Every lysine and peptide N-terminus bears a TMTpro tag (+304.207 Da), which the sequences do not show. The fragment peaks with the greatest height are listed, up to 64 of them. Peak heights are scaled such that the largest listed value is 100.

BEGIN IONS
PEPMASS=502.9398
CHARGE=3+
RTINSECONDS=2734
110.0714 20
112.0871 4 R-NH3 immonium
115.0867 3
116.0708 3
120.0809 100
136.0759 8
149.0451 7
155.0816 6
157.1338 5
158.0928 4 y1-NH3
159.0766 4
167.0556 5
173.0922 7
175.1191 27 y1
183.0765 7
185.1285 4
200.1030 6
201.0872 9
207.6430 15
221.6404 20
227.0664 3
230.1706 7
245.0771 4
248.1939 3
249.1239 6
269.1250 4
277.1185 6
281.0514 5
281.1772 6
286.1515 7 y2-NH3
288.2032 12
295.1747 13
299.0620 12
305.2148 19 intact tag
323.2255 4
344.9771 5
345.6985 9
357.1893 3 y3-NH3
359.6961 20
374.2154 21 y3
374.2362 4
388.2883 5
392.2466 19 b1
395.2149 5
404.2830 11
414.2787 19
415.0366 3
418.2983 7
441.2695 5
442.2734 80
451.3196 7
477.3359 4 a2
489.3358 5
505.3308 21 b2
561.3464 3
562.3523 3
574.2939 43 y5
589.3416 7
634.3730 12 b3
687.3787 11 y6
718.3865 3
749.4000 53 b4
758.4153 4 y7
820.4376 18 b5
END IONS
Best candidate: SLEDALAEAQR
Certainty: firm, 99%
Alternative assignments: nothing close
Modifications: only the fixed ones; Calculated monoisotopic mass: 1505.8010 Da; Error: -2.3 ppm; Protein: Structural maintenance of chromosomes protein 2 (SMC2, O95347); Location: 298-308; Measured neutral mass: 1505.798 Da; Residues whose order the peaks leave open: A7-E8, A9-Q10

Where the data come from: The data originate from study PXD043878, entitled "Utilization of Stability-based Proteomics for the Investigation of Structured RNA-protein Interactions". The sample originates from Homo sapiens. The digest was prepared with trypsin. Fragmentation by HCD; spectra measured on Orbitrap Exploris 480.